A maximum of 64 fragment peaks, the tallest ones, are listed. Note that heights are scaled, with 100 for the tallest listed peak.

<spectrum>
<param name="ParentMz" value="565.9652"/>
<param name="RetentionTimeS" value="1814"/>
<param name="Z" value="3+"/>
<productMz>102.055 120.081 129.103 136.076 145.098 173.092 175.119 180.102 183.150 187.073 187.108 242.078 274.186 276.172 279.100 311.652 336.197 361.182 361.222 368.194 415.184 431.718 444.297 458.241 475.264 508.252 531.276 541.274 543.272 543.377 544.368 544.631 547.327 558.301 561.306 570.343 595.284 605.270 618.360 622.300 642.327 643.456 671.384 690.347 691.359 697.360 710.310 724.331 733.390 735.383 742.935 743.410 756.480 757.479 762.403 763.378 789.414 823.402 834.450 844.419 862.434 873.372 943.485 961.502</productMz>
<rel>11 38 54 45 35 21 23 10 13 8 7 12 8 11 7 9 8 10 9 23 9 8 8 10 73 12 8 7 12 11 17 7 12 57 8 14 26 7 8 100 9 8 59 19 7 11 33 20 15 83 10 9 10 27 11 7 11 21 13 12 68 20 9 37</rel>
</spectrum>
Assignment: TAFKVADEVLM[+15.9949]NSVR, 0.99
Chemical formula: C73H122N20O24S
Calculated mass: 1694.8662 Da
Explained intensity: 63%
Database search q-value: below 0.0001
Annotated peaks:
102.055 E immonium
120.081 F immonium
145.098 a2
173.092 b2
175.119 y1
187.073 internal AD
187.108 internal SV
274.186 y2
276.172 internal FK
311.652 y5^2
336.197 y6-64^2
361.222 y3
368.194 y6^2
415.184 internal VADE
431.718 b8^2
458.241 y4-17
475.264 y4
544.631 precursor-64^3
547.327 b5
558.301 y5-64
605.270 y5-17
618.360 b6
622.300 y5
671.384 y6-64
733.390 b7
735.383 y6
762.403 y13^2
789.414 y14-17^2
834.450 y7
844.419 b8-18
862.434 b8
943.485 b9-18
961.502 b9

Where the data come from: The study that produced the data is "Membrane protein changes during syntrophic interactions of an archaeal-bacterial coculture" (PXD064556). Species in the dataset: Nitratidesulfovibrio vulgaris str. Hildenborough and Methanococcus maripaludis S2. Sample conditions: treatment: monoculture; material: whole cells; medium: CCMA medium, anaerobic, 37 °C; time: stationary phase. Proteolysis: trypsin. Peptides were fragmented with HCD and the spectra were recorded on Orbitrap Exploris 480.